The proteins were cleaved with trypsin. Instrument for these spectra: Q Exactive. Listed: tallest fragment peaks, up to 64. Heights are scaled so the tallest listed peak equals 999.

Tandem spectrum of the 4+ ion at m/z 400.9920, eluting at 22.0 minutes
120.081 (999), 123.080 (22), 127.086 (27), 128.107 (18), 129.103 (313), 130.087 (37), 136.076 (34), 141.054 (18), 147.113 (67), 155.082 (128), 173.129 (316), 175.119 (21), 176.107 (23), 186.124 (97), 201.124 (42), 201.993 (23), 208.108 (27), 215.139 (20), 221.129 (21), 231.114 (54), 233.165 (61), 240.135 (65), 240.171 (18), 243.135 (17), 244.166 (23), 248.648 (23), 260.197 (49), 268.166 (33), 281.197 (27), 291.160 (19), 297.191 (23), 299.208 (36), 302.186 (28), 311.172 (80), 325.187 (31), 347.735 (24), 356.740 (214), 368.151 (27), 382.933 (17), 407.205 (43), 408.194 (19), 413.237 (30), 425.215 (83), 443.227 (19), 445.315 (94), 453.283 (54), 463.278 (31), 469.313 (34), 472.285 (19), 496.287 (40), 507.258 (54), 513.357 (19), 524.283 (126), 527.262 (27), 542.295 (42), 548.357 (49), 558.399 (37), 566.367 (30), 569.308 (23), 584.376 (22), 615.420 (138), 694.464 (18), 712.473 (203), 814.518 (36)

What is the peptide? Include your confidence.
EAKNVFTVPGIGKLK (confidence 99%)

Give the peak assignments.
[(120.08, "imm(F)"), (127.09, "int. PG-CO"), (129.10, "y1-H2O"), (130.09, "y1-NH3"), (147.11, "y1"), (155.08, "int. PG"), (173.13, "int. TV-CO"), (186.12, "int. GK"), (201.12, "int. TV"), (260.20, "y2"), (268.17, "int. PGI"), (299.21, "int. IGK"), (311.17, "b3-H2O"), (325.19, "int. PGIG"), (356.74, "y7 2+"), (425.22, "b4-H2O"), (443.23, "b4"), (445.32, "y4"), (453.28, "int. PGIGK"), (524.28, "b5-H2O"), (542.30, "b5"), (558.40, "y5"), (566.37, "int. PGIGKL"), (615.42, "y6"), (712.47, "y7")]